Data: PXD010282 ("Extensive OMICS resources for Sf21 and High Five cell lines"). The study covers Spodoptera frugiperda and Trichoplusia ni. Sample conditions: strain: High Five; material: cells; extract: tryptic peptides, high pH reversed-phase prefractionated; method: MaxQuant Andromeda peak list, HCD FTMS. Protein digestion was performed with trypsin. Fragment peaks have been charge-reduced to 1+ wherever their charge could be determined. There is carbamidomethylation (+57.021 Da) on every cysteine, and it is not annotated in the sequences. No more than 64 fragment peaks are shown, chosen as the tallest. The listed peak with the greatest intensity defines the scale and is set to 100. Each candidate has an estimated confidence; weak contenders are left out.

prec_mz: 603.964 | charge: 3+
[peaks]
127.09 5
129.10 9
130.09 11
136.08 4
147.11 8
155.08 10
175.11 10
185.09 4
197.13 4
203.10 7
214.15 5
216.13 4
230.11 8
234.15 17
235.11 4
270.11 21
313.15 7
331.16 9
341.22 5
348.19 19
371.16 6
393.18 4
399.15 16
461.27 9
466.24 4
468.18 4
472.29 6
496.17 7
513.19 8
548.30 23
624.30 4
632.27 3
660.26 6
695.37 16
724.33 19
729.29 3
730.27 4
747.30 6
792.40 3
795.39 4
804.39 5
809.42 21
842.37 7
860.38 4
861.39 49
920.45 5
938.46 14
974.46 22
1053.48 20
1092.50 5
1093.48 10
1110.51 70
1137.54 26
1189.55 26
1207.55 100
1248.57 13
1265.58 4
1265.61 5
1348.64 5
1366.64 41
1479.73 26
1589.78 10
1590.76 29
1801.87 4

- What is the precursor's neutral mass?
  1808.870 Da, which is the difference m/z − 1.00728 multiplied by 3.

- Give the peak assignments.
  * 466.24 = y4
* 724.33 = y6
* 861.39 = y7
* 974.46 = y8
* 1137.54 = y9
* 1265.58 = y10
* 1366.64 = y11
* 1479.73 = y12
* 804.39 = y13++
* 203.10 = b2
* 331.16 = b3
* 1248.57 = y10-NH3
* 624.30 = y10-H2O++
* 1348.64 = y11-H2O
* 1589.78 = y13-H2O
* 1590.76 = y13-NH3
* 795.39 = y13-H2O++
* 185.09 = b2-H2O
* 313.15 = b3-H2O
* 175.11 = a2
* 393.18 = TQY internal
* 136.08 = immonium Y

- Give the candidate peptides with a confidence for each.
  TTQLTQYLHEEGFSR [99%]

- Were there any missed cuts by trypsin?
  None were missed.

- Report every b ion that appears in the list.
  b2 and b3.